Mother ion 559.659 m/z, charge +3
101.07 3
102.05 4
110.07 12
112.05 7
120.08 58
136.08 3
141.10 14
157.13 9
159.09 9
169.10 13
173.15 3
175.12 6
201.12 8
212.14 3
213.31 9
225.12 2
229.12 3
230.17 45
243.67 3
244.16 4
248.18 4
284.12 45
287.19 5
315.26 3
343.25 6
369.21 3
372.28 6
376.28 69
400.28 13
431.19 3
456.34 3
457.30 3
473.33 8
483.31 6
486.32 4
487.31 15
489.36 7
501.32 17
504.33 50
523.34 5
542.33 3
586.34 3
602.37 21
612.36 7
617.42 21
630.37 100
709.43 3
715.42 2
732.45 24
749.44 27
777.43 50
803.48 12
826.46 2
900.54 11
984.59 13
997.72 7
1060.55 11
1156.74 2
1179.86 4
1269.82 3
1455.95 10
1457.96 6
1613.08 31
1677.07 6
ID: (+229.16)-GLTEFPADLQK(+229.16) 99%
Formula: C71[13C]8H127N15[15N]2O22
Calculated mass: 1675.9551 Da
Intensity explained: 78%
Cleavages seen: 10 of 10
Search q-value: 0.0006
Protein match: Leucine-rich repeat-containing protein 57 (LRRC57, Q8N9N7)
Protein positions: 25-35
Species: Homo sapiens
Assignments: 101.07 = imm(Q), 102.05 = imm(E), 120.08 = imm(F), 141.10 = int(PA-CO), 169.10 = int(PA), 201.12 = int(DL-CO), 229.12 = int(DL), 230.17 = whole tag, 244.16 = y2-NH3++, 284.12 = int(PAD), 287.19 = b1+, 372.28 = a2+, 376.28 = y1+, 400.28 = b2+, 431.19 = int(FPAD), 473.33 = a3+, 483.31 = b3-H2O+, 486.32 = y2-H2O+, 487.31 = y2-NH3+, 501.32 = b3+, 504.33 = y2+, 602.37 = a4+, 612.36 = b4-H2O+, 617.42 = y3+, 630.37 = b4+, 715.42 = y4-NH3+, 732.45 = y4+, 749.44 = a5+, 777.43 = b5+, 803.48 = y5+, 900.54 = y6+, 1060.55 = b8+

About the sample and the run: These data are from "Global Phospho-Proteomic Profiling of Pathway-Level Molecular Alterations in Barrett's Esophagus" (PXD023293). Derived from Homo sapiens. Experimental condition: material: esophageal biopsy; multiplexed: Barrett's esophagus, paired adjacent normal and non-Barrett's control biopsies. The enzyme used for digestion was trypsin. For these measurements the instrument was Q Exactive HF-X. Note that fragments of known charge are reported as if singly charged.